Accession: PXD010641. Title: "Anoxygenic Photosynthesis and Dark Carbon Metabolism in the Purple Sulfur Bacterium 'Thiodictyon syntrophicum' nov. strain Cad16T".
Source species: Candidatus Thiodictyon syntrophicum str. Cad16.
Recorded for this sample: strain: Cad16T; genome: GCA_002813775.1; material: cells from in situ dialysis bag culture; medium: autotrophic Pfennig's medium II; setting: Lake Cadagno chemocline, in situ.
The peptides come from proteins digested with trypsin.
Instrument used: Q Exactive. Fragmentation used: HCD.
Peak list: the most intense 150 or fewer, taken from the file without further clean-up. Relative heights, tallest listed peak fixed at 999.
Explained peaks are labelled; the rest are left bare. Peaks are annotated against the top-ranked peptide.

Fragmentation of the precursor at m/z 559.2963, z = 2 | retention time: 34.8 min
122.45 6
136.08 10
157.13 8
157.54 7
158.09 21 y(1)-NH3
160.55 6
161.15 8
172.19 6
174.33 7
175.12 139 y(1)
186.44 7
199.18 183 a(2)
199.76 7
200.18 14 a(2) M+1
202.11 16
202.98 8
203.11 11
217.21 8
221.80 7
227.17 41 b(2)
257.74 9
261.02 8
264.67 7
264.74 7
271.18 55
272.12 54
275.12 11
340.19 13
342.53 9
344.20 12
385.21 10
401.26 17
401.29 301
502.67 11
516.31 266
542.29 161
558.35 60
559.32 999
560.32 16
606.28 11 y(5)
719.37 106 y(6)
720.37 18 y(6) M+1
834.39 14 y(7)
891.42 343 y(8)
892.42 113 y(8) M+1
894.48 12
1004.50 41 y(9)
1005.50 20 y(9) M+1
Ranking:
* IIGDLSNTER (confident, 99%)
Modified residues: none
Elemental formula: C46H80N14O18
Calculated mass: 1116.5775 Da
Share of listed intensity explained: 33%
Backbone bonds with an ion: 6 of 9